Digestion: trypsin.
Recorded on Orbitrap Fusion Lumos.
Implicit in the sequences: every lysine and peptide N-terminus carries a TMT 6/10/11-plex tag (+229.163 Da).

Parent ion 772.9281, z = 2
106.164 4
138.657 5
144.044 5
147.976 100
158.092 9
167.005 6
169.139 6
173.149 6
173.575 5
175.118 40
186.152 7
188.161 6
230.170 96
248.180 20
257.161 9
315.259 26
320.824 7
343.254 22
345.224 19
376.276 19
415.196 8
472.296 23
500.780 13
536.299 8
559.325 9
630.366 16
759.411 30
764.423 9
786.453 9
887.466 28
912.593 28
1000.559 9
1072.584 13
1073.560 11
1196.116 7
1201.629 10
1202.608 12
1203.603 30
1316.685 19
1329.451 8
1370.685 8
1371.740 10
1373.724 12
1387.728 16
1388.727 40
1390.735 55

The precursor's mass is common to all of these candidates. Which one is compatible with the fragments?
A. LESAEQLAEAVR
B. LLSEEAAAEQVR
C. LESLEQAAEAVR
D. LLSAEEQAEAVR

A, namely LESAEQLAEAVR. Matches among the b and y ions: 12 for A, 3 for B, 8 for C and 5 for D.

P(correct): 99%
Assigned peaks: y1+ = 175.118 | y3+ = 345.224 | y7+ = 786.453 | y10+ = 1073.560 | y11+ = 1202.608 | b1+ = 343.254 | b2+ = 472.296 | b3+ = 559.325 | b4+ = 630.366 | b5+ = 759.411 | b6+ = 887.466 | b7+ = 1000.559 | y1-NH3+ = 158.092 | y2-NH3+ = 257.161 | a1+ = 315.259 | prec-NH3++ = 764.423 | tag ion = 230.170